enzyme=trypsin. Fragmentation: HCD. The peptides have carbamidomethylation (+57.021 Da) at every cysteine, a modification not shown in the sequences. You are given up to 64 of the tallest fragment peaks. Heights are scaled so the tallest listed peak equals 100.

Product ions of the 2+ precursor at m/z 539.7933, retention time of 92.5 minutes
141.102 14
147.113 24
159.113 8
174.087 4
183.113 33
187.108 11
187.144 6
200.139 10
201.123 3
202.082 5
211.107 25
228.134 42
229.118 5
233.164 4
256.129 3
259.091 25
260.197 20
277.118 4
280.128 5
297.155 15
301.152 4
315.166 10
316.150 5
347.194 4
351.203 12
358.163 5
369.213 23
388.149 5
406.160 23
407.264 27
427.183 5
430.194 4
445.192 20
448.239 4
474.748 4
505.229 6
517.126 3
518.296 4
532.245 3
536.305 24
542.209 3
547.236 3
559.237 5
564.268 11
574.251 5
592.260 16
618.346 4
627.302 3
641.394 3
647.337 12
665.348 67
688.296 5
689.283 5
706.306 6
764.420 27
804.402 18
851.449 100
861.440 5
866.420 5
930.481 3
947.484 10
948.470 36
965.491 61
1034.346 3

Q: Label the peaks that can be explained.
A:
147.113: y1 +K
260.197: y2 +I
407.264: y3 +F
536.305: y4 +E
665.348: y5 +E
764.420: y6 +V
851.449: y7 +S
965.491: y8 +N
228.134: b2 +IN
315.166: b3 +S
518.296: y4-H2O
647.337: y5-H2O
947.484: y8-H2O
948.470: y8-NH3
211.107: b2-NH3
297.155: b3-H2O
200.139: a2
159.113: SV-CO internal
174.087: NS-CO internal
187.108: SV internal
201.123: VE-CO internal
202.082: NS internal
229.118: VE internal
259.091: EE internal
277.118: EF internal
301.152: NSV internal
316.150: SVE internal
358.163: VEE internal
388.149: EEF-H2O internal
406.160: EEF internal
430.194: NSVE internal
445.192: SVEE internal
505.229: VEEF internal

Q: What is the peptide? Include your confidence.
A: INSVEEFIK
Estimated confidence: 99%